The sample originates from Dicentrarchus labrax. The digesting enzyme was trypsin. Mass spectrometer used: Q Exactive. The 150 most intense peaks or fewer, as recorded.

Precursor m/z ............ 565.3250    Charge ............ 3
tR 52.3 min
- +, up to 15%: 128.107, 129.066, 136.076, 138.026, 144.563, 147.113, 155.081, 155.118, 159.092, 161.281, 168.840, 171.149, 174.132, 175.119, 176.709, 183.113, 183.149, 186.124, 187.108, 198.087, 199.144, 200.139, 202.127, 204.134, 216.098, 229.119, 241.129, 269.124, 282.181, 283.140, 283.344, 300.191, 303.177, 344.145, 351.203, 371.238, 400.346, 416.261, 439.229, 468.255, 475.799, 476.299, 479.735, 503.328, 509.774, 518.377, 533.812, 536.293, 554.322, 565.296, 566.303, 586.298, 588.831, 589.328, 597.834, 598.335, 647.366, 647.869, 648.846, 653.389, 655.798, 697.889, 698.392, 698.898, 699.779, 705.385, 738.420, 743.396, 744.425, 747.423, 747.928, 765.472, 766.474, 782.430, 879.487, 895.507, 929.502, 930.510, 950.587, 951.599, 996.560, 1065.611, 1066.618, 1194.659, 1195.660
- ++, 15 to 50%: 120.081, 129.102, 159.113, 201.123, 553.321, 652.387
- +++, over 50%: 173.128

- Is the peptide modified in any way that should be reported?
  No, nothing to report.

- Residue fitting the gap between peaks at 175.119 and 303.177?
  Measured gap 128.058 versus residue mass 128.059: a match to glutamine (Q).

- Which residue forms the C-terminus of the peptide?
  R = arginine.

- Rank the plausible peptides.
  1) SIVTVEDGKLVHIQR, 99%

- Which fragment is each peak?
  a2+ 173.128, a2+ 13C 174.132, y1+ 175.119, b2-H2O+ 183.113, int GK 186.124, b2+ 201.123, b2+ 13C 202.127, int VE 229.119, b3-H2O+ 282.181, b3+ 300.191, y2+ 303.177, int VED 344.145, y3+ 416.261, y8++ 475.799, y8++ 13C 476.299, y4-NH3+ 536.293, y4+ 553.321, y4+ 13C 554.322, y10-H2O++ 588.831, y10-H2O++ 13C 589.328, y10++ 597.834, y10++ 13C 598.335, y11++ 647.366, y11++ 13C 647.869, y5+ 652.387, y5+ 13C 653.389, y12++ 697.889, y12++ 13C 698.392, y12++ 13C2 698.898, y13-H2O++ 738.420, y13++ 747.423, y13++ 13C 747.928, y6+ 765.472, y6+ 13C 766.474, y8+ 950.587, y9+ 1065.611, y9+ 13C 1066.618, y10+ 1194.659, y10+ 13C 1195.660

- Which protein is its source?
  Cellular retinoic acid-binding protein 1 (A0A8C4EBW9), residues 141 to 155.

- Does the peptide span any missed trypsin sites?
  It contains 1, located after K9.